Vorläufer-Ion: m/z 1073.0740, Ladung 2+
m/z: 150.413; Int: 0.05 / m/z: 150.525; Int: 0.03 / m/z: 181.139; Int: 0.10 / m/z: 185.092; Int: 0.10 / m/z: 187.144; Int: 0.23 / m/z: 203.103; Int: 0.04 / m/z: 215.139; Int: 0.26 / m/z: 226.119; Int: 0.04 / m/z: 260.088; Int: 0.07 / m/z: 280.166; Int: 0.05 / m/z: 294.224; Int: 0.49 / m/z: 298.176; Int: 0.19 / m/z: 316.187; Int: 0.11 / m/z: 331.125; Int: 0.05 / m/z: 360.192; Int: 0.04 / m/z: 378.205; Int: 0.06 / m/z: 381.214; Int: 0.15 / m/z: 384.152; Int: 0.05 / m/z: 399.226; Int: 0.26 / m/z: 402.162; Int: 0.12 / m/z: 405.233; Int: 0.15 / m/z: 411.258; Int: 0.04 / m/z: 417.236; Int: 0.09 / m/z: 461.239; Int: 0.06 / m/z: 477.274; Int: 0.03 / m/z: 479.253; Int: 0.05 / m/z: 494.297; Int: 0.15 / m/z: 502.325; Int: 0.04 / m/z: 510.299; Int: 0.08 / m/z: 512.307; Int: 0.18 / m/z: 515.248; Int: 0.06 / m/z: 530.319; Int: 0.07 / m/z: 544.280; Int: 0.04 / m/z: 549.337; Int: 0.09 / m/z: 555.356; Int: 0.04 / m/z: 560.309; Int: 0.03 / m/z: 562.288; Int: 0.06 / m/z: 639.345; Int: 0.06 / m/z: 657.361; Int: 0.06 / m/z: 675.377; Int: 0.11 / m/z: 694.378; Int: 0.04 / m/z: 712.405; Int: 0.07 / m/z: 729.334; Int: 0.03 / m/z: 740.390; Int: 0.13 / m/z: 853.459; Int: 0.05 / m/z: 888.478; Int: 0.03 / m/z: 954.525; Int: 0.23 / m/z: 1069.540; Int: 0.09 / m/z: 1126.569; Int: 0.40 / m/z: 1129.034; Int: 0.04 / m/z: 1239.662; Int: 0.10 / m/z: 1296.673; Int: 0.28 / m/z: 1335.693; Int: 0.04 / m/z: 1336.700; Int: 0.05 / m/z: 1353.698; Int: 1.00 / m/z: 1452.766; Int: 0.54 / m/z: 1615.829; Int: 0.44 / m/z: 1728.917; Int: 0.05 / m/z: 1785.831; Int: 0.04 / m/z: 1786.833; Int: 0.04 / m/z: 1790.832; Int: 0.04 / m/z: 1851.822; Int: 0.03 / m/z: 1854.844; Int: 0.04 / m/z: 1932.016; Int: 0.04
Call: TITTLYVGGLGDTITETDLR(+6.02)
Confidence: firm
Modifications: a heavy SILAC label on R20; Elemental formula: C87[13C]6H155N23O34; Theoretical neutral mass: 2144.1308 Da; Mass error: +1.2 ppm; Backbone bonds with an ion: 16 of 19; Source protein: Pre-mRNA-splicing factor RBM22 (RBM22, Q9NW64); Location: 230-249
Peak annotations: y_1 (181.139); y_2 (294.224); y_4 (510.299); y_5 (639.345); y_6 (740.390); y_8 (954.525); y_9 (1069.540); y_10 (1126.569); y_11 (1239.662); y_12 (1296.673); y_13 (1353.698); y_14 (1452.766); y_15 (1615.829); y_16 (1728.917); b_2 (215.139); b_3 (316.187); b_4 (417.236); b_5 (530.319); y_13-H2O (1335.693); b_3-H2O (298.176); b_4-H2O (399.226); b_5-H2O (512.307); b_6-H2O (675.377); b_9-H2O (888.478); a_2 (187.144); a_5 (502.325); int TT-H2O (185.092); int TT (203.103); int TLY-H2O (360.192); int TLY (378.205); int TLYV (477.274); int TTLY (479.253); y_13-H2O 13C (1336.700)

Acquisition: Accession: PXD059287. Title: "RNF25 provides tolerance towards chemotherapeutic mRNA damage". The sample was obtained from Homo sapiens. Experimental condition: strain: HAP1; material: cells; dose: 5 µM; time: 4 hours; extract: diGly (ubiquitin remnant) peptide enrichment. Proteins were proteolysed with trypsin. Fragmentation: HCD; instrument: Q Exactive Plus.